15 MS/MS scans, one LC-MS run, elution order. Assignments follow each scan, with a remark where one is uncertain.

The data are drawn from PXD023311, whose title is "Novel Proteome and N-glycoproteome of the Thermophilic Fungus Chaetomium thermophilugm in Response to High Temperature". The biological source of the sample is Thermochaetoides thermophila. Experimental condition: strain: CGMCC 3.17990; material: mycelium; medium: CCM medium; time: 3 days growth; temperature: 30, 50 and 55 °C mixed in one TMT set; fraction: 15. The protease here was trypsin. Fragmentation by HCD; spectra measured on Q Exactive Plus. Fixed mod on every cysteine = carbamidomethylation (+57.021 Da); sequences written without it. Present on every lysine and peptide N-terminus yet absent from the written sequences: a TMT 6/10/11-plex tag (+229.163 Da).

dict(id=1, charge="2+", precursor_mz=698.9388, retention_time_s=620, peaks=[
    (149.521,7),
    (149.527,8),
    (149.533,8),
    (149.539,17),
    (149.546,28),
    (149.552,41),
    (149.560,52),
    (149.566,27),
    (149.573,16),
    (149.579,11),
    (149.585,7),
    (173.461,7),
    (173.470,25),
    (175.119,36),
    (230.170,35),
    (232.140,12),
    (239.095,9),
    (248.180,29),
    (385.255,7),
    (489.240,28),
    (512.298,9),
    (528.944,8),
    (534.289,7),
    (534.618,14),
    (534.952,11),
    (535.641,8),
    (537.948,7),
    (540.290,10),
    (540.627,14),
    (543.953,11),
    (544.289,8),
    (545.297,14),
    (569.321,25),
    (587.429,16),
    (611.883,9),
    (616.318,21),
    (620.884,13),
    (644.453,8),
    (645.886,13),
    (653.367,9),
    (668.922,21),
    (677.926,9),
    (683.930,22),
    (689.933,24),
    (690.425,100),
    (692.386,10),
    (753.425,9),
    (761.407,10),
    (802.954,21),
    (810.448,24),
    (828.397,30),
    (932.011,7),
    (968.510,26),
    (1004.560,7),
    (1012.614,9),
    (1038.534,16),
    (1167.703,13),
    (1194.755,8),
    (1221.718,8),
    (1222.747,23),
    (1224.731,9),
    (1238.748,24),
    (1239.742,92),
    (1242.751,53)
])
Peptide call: KGPSPSPLR
Match confidence: 95%
Could also be: nothing close
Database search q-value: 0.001
Species: Chaetomium thermophilum
Peak labels:
y1 175.119
intact tag 230.170
y3 385.255
b1 587.429
b8^2+ 611.883
b2 644.453
precursor-H2O^2+ 689.933
precursor-NH3^2+ 690.425
y7 753.425
y8 810.448
b6 1012.614
a8 1194.755
b8 1222.747

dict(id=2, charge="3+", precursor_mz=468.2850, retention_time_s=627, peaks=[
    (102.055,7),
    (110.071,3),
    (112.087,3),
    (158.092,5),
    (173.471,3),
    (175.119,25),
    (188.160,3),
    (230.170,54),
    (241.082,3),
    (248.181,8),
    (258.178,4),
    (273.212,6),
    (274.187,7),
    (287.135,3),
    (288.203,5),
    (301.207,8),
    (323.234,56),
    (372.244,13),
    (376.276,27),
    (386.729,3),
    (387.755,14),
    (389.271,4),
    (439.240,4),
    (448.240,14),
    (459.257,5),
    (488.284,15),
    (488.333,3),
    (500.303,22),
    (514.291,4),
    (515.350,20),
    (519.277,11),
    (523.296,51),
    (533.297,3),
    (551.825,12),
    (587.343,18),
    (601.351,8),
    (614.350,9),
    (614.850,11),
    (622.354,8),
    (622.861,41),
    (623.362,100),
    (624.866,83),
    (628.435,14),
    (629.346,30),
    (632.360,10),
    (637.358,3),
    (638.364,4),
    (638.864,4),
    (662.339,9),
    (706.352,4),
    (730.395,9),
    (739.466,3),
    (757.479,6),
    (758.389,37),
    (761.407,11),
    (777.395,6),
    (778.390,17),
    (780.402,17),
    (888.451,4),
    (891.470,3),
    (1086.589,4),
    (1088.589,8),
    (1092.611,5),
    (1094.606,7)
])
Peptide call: AAQEELRK
Match confidence: 99%
Could also be: nothing close
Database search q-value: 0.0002
Species: Chaetomium thermophilum
Peak labels:
imm(E) 102.055
imm(R-NH3) 112.087
intact tag 230.170
y2-NH3^2+ 258.178
a1 273.212
b1 301.207
y3^2+ 323.234
b2 372.244
y1 376.276
y4^2+ 387.755
b3 500.303
b7^2+ 514.291
y2-NH3 515.350
y7^2+ 551.825
a4 601.351
y3-NH3 628.435
b4 629.346
a5 730.395
y4-NH3 757.479
b5 758.389

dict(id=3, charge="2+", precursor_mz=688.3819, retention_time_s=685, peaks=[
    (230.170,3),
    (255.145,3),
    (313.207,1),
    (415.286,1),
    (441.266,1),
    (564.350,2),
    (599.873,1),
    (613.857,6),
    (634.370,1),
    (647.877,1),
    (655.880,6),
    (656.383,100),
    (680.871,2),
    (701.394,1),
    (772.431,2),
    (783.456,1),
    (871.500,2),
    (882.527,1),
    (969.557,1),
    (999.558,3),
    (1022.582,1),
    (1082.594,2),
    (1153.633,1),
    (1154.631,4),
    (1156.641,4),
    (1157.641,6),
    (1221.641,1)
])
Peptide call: M(ox)QVATAVSAPR
Match confidence: 90%
Could also be: nothing close
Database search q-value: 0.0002
Species: Chaetomium thermophilum
Peak labels:
intact tag 230.170
y2-NH3 255.145
b2-CH4SO 441.266
precursor-CH4SO^2+ 656.383
y7 701.394
y8 772.431
b6-CH4SO 783.456
y9 871.500
b7-CH4SO 882.527
b8-CH4SO 969.557
y10 999.558

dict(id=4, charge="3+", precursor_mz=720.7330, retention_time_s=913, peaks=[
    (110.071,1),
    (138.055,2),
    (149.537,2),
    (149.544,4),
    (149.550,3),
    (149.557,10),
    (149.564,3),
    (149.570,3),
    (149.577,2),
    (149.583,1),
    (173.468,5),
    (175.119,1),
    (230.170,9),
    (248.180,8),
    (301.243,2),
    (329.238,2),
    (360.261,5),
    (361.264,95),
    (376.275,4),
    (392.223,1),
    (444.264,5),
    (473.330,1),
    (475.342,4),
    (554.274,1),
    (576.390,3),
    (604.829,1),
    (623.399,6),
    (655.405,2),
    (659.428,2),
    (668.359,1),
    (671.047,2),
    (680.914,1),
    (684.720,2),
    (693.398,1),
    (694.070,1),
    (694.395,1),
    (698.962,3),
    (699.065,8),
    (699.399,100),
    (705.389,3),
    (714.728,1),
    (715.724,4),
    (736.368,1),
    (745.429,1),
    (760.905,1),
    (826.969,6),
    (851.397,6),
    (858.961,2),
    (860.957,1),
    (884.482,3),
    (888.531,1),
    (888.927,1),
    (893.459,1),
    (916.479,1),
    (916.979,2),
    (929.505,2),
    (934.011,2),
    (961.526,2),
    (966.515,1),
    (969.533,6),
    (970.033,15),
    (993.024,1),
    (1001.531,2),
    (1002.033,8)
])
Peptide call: VDYEDKTQM(ox)TVK
Match confidence: 90%
Could also be: nothing close
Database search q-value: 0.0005
Species: Chaetomium thermophilum
Peak labels:
intact tag 230.170
a1 301.243
b1 329.238
y1 376.275
b2 444.264
y2 475.342
y3 576.390
b6^2+ 604.829
y4-CH4SO 659.428
precursor-CH4SO^3+ 699.399
precursor-H2O^3+ 714.728
b4 736.368
y10-CH4SO^2+ 826.969
b5 851.397
y10^2+ 858.961
y11-CH4SO^2+ 884.482
y6-CH4SO 888.531
y11^2+ 916.479
y11^2+ 13C 916.979

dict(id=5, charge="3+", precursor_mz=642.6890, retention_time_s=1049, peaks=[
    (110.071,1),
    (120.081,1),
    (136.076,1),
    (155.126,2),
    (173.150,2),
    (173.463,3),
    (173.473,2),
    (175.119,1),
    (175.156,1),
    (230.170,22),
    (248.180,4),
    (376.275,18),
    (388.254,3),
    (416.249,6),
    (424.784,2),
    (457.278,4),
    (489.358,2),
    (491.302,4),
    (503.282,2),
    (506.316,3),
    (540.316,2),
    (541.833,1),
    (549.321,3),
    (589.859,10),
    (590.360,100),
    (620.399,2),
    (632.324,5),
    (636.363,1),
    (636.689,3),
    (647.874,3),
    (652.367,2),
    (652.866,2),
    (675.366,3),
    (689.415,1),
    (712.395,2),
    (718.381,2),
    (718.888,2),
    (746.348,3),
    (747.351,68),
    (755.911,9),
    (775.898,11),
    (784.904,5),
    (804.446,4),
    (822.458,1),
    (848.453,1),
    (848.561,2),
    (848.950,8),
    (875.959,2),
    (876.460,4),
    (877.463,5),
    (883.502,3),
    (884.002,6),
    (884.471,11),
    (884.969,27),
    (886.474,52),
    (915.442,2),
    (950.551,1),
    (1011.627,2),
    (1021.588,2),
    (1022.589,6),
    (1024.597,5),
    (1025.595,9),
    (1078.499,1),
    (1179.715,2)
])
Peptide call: WSEDPAYKDK
Match confidence: 99%
Could also be: nothing close
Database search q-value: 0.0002
Species: Chaetomium thermophilum
Peak labels:
imm(Y) 136.076
intact tag 230.170
y1 376.275
a1 388.254
b1 416.249
y3^2+ 424.784
y2 491.302
b2 503.282
y4^2+ 506.316
y5^2+ 541.833
y6^2+ 590.360
b3 632.324
precursor-H2O^3+ 636.689
y7^2+ 647.874
int(PAYK) 689.415
y8^2+ 712.395
b8^2+ 718.381
b8^2+ 13C 718.888
b4 747.351
y9^2+ 755.911
b9^2+ 775.898
int(PAYKD) 804.446
y3 848.561
b6 915.442
y4 1011.627
b7 1078.499
y6 1179.715

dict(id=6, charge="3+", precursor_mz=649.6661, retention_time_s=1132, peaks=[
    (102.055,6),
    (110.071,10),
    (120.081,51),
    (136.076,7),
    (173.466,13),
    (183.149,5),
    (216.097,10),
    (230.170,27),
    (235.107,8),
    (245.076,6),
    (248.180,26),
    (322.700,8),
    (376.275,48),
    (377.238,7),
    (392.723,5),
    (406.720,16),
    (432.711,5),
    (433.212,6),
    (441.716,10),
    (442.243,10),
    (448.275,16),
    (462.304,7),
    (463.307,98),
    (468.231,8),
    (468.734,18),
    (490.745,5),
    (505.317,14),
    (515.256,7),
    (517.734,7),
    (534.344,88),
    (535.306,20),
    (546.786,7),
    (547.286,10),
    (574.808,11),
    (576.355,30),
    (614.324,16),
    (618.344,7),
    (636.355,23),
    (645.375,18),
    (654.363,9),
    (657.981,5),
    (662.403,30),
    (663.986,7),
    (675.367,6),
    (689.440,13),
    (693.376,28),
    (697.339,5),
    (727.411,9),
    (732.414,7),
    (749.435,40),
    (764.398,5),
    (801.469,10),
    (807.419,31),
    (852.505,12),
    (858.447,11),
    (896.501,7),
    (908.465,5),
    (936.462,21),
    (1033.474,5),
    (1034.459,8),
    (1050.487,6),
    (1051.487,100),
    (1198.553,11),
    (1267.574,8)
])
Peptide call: FASTGNEDFSQASK
Match confidence: 99%
Could also be: nothing close
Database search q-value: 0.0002
Species: Chaetomium thermophilum
Peak labels:
imm(E) 102.055
imm(F) 120.081
int(SQ) 216.097
intact tag 230.170
int(FS) 235.107
int(ED) 245.076
y4-H2O^2+ 322.700
y1 376.275
b1 377.238
b2 448.275
y2 463.307
y3 534.344
b3 535.306
b4-H2O 618.344
b4 636.355
y4-NH3 645.375
y4 662.403
b5-H2O 675.367
b5 693.376
y5-NH3 732.414
y5 749.435
b6 807.419
y6 896.501
a7 908.465
b7 936.462
b8-H2O 1033.474
b8-NH3 1034.459
b8 1051.487
b9 1198.553
b10-H2O 1267.574

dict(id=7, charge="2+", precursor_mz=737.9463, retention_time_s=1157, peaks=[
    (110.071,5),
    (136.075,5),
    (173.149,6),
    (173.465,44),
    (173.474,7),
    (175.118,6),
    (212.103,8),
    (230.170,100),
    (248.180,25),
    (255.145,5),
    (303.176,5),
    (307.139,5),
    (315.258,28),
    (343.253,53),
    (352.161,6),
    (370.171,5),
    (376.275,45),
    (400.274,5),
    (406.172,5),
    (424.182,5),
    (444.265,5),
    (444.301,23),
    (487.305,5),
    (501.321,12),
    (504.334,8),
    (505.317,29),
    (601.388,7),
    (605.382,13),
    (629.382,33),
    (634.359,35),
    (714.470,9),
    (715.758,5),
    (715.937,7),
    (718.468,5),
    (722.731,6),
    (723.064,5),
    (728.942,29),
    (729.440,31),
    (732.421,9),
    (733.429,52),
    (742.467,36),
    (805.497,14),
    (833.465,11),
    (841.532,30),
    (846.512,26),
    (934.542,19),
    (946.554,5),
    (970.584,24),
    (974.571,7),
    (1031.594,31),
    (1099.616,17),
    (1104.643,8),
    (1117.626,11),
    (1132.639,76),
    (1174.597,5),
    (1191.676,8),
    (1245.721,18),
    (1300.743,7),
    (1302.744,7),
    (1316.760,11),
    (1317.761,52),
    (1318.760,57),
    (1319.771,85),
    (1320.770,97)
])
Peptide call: ITGQIVEEK
Match confidence: 99%
Could also be: nothing close
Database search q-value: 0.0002
Species: Chaetomium thermophilum
Peak labels:
intact tag 230.170
a1 315.258
b1 343.253
y1 376.275
b2 444.301
y2-H2O 487.305
b3 501.321
y2 505.317
a4 601.388
b4 629.382
y3 634.359
a5 714.470
precursor-H2O^2+ 728.942
precursor-NH3^2+ 729.440
y4 733.429
b5 742.467
b6 841.532
y5 846.512
b7 970.584
y6 974.571
y7 1031.594
b8 1099.616
y8 1132.639

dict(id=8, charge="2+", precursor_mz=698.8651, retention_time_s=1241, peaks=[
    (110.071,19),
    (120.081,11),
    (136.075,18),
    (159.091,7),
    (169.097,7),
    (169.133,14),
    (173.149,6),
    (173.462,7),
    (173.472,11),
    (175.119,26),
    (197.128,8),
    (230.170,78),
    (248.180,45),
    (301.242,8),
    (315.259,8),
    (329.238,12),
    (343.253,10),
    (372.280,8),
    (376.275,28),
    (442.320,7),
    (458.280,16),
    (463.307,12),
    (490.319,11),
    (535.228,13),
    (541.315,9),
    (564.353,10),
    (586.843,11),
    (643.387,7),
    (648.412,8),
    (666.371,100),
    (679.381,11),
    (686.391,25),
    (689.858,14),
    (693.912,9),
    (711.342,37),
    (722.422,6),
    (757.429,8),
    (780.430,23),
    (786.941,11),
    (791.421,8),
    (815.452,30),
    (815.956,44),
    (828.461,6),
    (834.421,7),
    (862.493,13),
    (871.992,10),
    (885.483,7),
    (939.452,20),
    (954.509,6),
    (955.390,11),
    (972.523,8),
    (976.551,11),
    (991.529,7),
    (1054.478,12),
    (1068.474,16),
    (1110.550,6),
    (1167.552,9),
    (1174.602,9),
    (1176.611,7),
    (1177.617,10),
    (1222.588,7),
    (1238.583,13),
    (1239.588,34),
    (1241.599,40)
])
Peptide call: LDLDAAGSYSR
Match confidence: 99%
Could also be: nothing close
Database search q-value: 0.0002
Species: Chaetomium thermophilum
Peak labels:
imm(Y) 136.075
y1 175.119
intact tag 230.170
a1 315.259
b1 343.253
b2 458.280
b4 686.391
precursor-H2O^2+ 689.858
y7 711.342
b5 757.429
b6 828.461
b7 885.483
y9 939.452
b8-H2O 954.509
b8 972.523
y10 1054.478

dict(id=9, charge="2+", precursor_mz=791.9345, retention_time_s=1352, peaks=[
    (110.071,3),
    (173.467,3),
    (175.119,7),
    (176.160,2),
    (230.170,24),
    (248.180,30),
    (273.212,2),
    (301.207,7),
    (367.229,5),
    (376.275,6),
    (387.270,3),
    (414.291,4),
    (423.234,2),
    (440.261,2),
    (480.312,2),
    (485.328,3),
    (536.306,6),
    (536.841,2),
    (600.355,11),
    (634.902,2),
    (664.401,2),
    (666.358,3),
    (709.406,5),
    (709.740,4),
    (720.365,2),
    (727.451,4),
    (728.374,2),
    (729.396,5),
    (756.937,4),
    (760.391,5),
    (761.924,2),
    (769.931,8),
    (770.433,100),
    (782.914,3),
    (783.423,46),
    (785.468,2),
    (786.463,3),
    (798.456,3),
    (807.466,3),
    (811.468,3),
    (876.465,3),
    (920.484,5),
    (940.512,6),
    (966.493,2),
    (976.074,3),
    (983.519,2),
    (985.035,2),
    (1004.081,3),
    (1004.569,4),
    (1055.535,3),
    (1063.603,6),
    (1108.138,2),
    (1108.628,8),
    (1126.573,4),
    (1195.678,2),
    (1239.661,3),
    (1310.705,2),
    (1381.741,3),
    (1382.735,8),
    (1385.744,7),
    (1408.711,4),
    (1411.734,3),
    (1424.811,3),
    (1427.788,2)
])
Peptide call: RVDEEYWK
Match confidence: 40%
Could also be: nothing close
Peak labels:
intact tag 230.170
y1 376.275
b3 600.355
b4 729.396
precursor-H2O^2+ 782.914
precursor-NH3^2+ 783.423
y5-NH3 966.493
y5 983.519

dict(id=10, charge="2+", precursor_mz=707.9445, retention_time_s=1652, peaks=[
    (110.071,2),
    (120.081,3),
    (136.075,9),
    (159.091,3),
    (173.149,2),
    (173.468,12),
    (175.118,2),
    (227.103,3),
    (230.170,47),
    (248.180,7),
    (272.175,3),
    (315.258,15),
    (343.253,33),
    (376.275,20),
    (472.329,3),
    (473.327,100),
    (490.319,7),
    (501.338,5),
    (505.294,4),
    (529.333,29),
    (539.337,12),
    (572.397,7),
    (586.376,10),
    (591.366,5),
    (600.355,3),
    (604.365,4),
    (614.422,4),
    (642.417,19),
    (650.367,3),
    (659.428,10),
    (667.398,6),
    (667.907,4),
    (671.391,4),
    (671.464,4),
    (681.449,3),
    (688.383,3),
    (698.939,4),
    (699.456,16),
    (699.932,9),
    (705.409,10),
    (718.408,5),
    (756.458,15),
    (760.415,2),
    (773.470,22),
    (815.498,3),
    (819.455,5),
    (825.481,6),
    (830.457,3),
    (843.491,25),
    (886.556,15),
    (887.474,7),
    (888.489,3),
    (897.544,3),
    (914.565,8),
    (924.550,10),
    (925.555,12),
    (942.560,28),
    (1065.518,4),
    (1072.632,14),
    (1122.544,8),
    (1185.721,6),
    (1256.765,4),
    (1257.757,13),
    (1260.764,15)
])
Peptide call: LWINSVPK
Match confidence: 99%
Could also be: nothing close
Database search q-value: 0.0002
Species: Chaetomium thermophilum
Peak labels:
imm(W) 159.091
intact tag 230.170
a1 315.258
b1 343.253
y1 376.275
y2 473.327
a2 501.338
b2 529.333
y3 572.397
a3 614.422
b3 642.417
y4 659.428
precursor-H2O^2+ 698.939
b4 756.458
y5 773.470
a5 815.498
b5-H2O 825.481
b5 843.491
y6 886.556
a6 914.565
b6-H2O 924.550
b6-H2O 13C 925.555
b6 942.560
y7 1072.632

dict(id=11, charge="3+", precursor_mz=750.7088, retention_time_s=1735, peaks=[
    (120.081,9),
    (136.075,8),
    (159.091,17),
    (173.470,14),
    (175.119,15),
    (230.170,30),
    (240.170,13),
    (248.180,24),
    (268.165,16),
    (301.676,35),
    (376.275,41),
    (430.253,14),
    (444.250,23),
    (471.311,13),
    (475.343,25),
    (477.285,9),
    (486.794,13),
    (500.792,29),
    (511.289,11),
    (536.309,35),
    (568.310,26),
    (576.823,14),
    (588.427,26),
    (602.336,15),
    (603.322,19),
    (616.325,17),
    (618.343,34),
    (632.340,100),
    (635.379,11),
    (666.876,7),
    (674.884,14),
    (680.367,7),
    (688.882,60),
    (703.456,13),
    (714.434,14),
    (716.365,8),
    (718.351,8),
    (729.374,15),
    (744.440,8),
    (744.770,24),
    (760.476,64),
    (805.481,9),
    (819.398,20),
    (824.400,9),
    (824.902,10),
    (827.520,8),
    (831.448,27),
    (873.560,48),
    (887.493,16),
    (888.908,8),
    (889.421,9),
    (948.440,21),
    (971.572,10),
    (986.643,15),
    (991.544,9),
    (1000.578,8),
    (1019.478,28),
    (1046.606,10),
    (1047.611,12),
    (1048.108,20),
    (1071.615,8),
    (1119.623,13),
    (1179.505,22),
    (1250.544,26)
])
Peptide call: RTDVWLACAETDELWR
Match confidence: 99%
Could also be: nothing close
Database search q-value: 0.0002
Species: Chaetomium thermophilum
Peak labels:
imm(W) 159.091
y1 175.119
intact tag 230.170
b3^2+ 301.676
b5^2+ 444.250
b6^2+ 500.792
b7^2+ 536.309
y4 603.322
b8^2+ 616.325
b10^2+ 716.365
y5 718.351
y6 819.398
b12^2+ 824.400
b12^2+ 13C 824.902
b5 887.493
y7 948.440
b6 1000.578
y8 1019.478
b7 1071.615
y9 1179.505
y10 1250.544

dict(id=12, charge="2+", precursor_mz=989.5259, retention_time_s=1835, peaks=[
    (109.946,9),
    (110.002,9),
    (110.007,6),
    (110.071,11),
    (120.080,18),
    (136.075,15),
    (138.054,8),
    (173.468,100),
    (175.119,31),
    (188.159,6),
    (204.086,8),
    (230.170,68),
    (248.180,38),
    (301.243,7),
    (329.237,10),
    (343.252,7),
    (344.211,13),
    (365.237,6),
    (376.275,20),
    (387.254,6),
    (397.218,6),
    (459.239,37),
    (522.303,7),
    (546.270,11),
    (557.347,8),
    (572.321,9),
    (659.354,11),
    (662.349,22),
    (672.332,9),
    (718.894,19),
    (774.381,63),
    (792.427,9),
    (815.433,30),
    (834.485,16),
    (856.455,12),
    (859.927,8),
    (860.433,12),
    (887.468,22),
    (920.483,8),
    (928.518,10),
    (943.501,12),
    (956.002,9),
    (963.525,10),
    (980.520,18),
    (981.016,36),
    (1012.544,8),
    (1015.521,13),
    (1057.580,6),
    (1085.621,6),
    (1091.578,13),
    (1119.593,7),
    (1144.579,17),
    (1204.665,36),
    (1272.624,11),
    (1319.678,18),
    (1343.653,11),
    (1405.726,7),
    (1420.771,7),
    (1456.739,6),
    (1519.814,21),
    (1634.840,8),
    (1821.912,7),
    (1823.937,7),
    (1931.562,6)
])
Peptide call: NDSLDIQEQAISFIR
Match confidence: 99%
Could also be: nothing close
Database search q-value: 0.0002
Species: Chaetomium thermophilum
Peak labels:
imm(F) 120.080
y1 175.119
intact tag 230.170
b1 344.211
b2 459.239
y4 522.303
b3 546.270
b4 659.354
b5 774.381
y7 834.485
b6 887.468
y8 963.525
precursor-H2O^2+ 980.520
precursor-NH3^2+ 981.016
b7 1015.521
y9 1091.578
b8 1144.579
y10 1204.665
b9 1272.624
y11 1319.678
b10 1343.653
b11 1456.739
y13 1519.814
y14 1634.840

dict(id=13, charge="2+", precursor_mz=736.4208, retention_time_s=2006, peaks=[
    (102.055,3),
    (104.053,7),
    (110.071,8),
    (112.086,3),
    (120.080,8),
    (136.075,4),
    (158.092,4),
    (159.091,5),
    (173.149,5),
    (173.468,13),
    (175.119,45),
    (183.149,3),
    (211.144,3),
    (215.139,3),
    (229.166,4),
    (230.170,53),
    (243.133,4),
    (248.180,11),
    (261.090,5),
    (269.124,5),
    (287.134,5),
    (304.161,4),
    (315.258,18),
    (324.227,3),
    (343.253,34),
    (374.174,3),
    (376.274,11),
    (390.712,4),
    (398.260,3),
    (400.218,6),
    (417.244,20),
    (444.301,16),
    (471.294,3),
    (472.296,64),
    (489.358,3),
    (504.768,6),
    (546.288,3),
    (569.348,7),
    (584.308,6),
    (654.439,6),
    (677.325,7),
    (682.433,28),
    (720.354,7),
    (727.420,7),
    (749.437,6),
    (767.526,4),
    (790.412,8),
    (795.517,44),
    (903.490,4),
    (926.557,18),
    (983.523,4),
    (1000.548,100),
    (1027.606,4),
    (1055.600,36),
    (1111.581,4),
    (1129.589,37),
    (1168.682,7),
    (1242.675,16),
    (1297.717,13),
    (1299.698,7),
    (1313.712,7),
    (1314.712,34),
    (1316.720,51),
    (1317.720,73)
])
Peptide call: LEPIIMELER
Match confidence: 99%
Could also be: nothing close
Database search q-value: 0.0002
Species: Chaetomium thermophilum
Peak labels:
imm(E) 102.055
imm(M) 104.053
imm(R-NH3) 112.086
y1-NH3 158.092
y1 175.119
int(PI-CO) 183.149
int(PI) 211.144
int(EL-CO) 215.139
intact tag 230.170
int(EL) 243.133
int(ME) 261.090
y2-NH3 287.134
y2 304.161
a1 315.258
int(PII) 324.227
b1 343.253
int(IME) 374.174
y3-NH3 400.218
y3 417.244
a2 444.301
b2 472.296
y4 546.288
b3 569.348
int(PIIME) 584.308
a4 654.439
y5 677.325
b4 682.433
precursor-H2O^2+ 727.420
a5 767.526
y6 790.412
b5 795.517
y7 903.490
b6 926.557
y8-NH3 983.523
y8 1000.548
a7 1027.606
b7 1055.600
y9-H2O 1111.581
y9 1129.589
b8 1168.682
b9 1297.717

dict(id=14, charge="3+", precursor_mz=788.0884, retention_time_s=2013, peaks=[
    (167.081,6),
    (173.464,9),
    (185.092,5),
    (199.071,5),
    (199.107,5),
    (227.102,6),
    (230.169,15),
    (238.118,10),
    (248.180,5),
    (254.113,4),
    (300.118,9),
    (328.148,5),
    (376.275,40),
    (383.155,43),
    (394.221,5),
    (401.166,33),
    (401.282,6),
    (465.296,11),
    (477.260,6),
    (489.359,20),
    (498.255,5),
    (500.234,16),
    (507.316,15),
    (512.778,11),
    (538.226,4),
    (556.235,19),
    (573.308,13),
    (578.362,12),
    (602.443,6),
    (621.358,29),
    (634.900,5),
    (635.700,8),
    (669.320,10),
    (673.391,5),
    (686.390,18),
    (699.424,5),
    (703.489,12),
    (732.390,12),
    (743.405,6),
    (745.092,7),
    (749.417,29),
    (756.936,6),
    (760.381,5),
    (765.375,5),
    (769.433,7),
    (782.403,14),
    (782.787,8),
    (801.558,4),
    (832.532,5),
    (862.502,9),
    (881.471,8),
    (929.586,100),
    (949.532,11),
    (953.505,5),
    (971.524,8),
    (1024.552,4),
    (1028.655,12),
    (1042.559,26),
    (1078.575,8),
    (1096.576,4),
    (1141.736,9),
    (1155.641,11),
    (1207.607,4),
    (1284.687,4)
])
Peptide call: DLDITPSALEESIQNMK
Match confidence: 99%
Could also be: nothing close
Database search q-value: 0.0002
Species: Chaetomium thermophilum
Peak labels:
intact tag 230.169
y1 376.275
int(PSALE) 498.255
y2 507.316
b3 573.308
y3 621.358
b4 686.390
y4-NH3 732.390
y4 749.417
b5-H2O 769.433
y5 862.502
y6 949.532
b7-H2O 953.505
b7 971.524
b8-H2O 1024.552
b8 1042.559
y7 1078.575
b9 1155.641
y8 1207.607
b10 1284.687

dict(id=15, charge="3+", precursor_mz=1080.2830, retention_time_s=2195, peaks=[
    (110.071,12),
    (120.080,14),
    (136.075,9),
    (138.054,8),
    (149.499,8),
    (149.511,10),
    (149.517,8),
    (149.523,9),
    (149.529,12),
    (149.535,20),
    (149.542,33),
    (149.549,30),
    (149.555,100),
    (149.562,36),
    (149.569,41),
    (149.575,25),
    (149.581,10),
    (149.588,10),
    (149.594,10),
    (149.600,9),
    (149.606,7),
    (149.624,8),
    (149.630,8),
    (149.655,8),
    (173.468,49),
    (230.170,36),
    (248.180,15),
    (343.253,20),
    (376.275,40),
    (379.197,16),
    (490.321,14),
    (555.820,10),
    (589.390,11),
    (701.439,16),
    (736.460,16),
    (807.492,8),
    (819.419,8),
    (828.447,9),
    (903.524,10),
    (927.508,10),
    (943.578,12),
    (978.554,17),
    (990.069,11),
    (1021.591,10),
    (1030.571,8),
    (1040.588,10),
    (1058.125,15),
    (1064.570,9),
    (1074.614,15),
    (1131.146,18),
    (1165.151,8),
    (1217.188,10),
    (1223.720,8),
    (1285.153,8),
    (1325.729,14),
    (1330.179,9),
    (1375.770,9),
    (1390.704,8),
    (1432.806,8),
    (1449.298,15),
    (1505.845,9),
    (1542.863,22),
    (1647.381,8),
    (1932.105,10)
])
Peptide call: IFVFAGNPSVTAQALKDFAANLEK
Match confidence: 90%
Could also be: nothing close
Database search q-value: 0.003
Species: Chaetomium thermophilum
Peak labels:
imm(F) 120.080
intact tag 230.170
b1 343.253
y1 376.275
b2 490.321
b3 589.390
b4 736.460
b5 807.492
y12^2+ 903.524
b7 978.554
y7 1021.591
precursor-NH3^3+ 1074.614
y17^2+ 1131.146
y21^2+ 1325.729